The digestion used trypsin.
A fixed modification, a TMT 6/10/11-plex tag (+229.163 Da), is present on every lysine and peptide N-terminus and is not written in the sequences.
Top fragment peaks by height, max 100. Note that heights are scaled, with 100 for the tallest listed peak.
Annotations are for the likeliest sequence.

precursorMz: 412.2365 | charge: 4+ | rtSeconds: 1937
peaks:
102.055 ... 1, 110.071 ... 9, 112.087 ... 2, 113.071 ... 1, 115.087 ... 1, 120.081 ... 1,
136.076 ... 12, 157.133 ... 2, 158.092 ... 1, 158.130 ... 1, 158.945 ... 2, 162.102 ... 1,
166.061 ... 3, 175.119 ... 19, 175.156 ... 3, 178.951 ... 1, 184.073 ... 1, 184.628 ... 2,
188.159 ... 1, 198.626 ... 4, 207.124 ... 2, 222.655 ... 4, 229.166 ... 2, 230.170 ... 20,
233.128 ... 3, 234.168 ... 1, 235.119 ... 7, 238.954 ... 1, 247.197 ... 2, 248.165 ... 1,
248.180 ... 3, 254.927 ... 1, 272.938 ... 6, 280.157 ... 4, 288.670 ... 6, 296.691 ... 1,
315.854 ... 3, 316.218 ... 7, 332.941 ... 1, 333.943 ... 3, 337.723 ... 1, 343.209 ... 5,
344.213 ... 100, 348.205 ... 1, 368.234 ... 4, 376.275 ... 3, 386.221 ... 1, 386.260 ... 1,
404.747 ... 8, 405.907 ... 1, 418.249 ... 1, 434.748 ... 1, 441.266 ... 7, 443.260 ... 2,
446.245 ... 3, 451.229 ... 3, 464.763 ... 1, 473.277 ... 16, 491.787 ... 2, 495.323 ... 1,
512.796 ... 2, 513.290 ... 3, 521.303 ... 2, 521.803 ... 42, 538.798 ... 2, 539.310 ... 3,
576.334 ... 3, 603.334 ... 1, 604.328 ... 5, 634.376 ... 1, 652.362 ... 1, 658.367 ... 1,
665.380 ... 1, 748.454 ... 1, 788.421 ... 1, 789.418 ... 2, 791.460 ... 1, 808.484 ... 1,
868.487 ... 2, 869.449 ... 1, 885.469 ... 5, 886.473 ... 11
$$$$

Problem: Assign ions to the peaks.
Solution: y1 (175.119) | y3 (451.229) | y4 (808.484) | y4++ (404.747) | y5++ (473.277) | y5+++ (315.854) | y6++ (521.803) | y6+++ (348.205) | y7++ (603.334) | b1 (344.213) | b2 (441.266) | b3 (604.328) | y1-NH3 (158.092) | y4-NH3 (791.460) | y5-NH3++ (464.763) | y6-H2O++ (512.796) | y6-NH3++ (513.290) | a1 (316.218) | a3 (576.334) | int(PH-CO) (207.124) | int(PH) (235.119) | int(HK) (495.323) | int(KFE) (634.376) | int(PHKFE) (868.487) | imm. E (102.055) | imm. H (110.071) | imm. R-NH3 (112.087) | imm. F (120.081) | imm. Y (136.076) | whole tag (230.170)

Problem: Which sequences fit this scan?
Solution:
  NPYPHKFER [99%]

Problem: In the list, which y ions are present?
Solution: y1, y3, y4, y5, y6 and y7.

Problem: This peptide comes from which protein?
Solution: Lysine--tRNA ligase (PF3D7_1350100, Q8IDJ8), residues 100 to 108.

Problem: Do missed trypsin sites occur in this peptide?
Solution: Missed after K6; count 1.

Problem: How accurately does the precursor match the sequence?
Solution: The calculated m/z is 412.2358, so the error is +1.6 ppm.